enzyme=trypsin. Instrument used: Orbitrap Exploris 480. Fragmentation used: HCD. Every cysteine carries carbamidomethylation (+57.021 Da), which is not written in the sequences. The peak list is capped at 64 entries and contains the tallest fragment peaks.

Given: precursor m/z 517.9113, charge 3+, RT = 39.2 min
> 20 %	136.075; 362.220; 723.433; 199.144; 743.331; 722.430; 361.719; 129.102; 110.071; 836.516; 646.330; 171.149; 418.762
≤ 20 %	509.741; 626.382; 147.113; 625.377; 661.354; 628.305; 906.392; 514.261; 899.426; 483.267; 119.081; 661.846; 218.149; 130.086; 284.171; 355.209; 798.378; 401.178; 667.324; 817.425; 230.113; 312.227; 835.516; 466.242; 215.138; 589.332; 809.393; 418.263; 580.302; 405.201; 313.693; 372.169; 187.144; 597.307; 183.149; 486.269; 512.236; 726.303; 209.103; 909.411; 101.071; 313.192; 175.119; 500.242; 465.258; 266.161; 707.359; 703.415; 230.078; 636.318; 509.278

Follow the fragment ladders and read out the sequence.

The precursor at m/z 517.9113, charge 3+, has a neutral mass of 1550.712 Da.

y ions, from the C-terminus, starting at water plus a proton (19.018):
y1 147.113: +128.095 = K
y2 284.171: +137.058 = H
y3 355.209: +71.038 = A
y4 483.267: +128.058 = Q
y5 646.330: +163.063 = Y
y6 809.393: +163.063 = Y
How far from the last y ion to MH+? 742.33 = an unassigned stretch

We read the b series from the N-terminus, starting from a proton (1.007):
b? 401.178: +400.171 = an unassigned stretch
b? 514.261: +113.083 = L/I
b? 628.305: +114.044 = N
b? 743.331: +115.026 = D
b? 906.392: +163.061 = Y

That gives <gap 400.171>LNDYYQAHK; these steps do not settle the rest. L stands for leucine or isoleucine, which have the same mass.

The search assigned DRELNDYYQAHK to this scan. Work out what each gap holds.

400.171 Da is DRE, whose residues add up to 400.171.
The whole peptide comes to 1550.711 Da, against 1550.712 measured.

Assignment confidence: very strong, 99%
Peak identities: 101.07 imm(Q), 110.07 imm(H), 129.10 y1-H2O, 130.09 y1-NH3, 136.08 imm(Y), 147.11 y1, 266.16 y2-H2O, 284.17 y2, 355.21 y3, 372.17 b6^2, 401.18 b3, 405.20 y6^2, 465.26 y4-H2O, 466.24 y4-NH3, 483.27 y4, 486.27 a4, 512.24 parent-NH3^3, 514.26 b4, 628.31 b5, 646.33 y5, 726.30 b6-NH3, 743.33 b6, 809.39 y6, 906.39 b7
Likely co-fragmented peptide: VVLPPQKPR/2 at m/z 517.33, with 175.12 y1, 199.14 b2, 312.23 b3, 625.38 y5, 722.43 y6, 835.52 y7